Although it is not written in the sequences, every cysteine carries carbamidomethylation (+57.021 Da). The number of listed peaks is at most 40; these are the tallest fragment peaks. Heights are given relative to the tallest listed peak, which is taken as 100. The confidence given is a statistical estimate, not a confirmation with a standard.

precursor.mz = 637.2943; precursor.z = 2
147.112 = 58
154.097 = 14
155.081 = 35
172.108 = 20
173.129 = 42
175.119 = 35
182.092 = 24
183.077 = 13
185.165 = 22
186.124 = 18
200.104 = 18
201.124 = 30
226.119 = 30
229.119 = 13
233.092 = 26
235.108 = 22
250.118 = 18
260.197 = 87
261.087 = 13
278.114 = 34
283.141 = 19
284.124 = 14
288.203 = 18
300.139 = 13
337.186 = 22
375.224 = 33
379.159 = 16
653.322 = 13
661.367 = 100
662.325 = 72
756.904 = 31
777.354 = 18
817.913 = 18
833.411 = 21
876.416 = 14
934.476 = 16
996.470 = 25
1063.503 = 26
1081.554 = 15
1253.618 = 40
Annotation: 175.119 [y1]; 288.203 [y2]; 661.367 [y5]; 833.411 [y7]; 996.470 [y8]; 278.114 [b2]; 261.087 [b2-NH3]; 250.118 [a2]
Rank 1: YNYGDPEFLR
Confidence in the match: 99%
Mods: none; Elemental formula: C59H80N14O18; Theoretical neutral mass: 1272.5775 Da; Error: -2.7 ppm; Share of listed intensity explained: 24%; Backbone bonds with an ion: 5 of 9; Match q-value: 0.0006; Protein's organism: Rattus norvegicus

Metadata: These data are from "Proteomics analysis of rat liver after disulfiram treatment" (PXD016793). Species of origin: Rattus norvegicus. The sample: strain: Sprague-Dawley; material: liver; treatment: none (standard diet alone); dose: 0 mg/kg body weight; medium: standard diet; time: 12 weeks. Peptides were produced with trypsin as the protease. The instrument was Q Exactive, and the fragmentation method was HCD.